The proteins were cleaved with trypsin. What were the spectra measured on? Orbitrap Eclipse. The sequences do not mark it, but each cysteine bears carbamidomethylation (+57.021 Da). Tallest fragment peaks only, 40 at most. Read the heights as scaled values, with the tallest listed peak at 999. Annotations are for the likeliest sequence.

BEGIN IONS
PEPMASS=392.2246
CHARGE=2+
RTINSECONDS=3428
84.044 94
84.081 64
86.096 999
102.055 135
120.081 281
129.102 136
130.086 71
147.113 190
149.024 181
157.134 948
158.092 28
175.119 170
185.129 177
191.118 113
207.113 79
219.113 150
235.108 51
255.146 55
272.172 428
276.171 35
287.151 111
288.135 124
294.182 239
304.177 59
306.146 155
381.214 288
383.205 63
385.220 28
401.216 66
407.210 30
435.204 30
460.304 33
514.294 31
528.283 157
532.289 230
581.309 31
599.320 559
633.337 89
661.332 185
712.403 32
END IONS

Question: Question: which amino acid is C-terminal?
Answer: K, that is, lysine.

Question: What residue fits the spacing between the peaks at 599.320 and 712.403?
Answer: The separation is 113.083, consistent with leucine or isoleucine (L/I) at residue mass 113.084.

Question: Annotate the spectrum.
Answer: 84.081 imm(K-NH3), 86.096 imm(L/I), 120.081 imm(F), 129.102 y1-H2O, 130.086 y1-NH3, 147.113 y1, 157.134 a2, 185.129 b2, 191.118 int(AF-CO), 207.113 int(FS-CO), 219.113 int(AF), 235.108 int(FS), 276.171 y2-H2O, 288.135 int(AFS-H2O), 294.182 y2, 306.146 int(AFS), 381.214 y3, 385.220 b4-H2O, 528.283 y4, 581.309 y5-H2O, 599.320 y5, 712.403 y6

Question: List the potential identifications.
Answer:
1. AIAFSFK, firm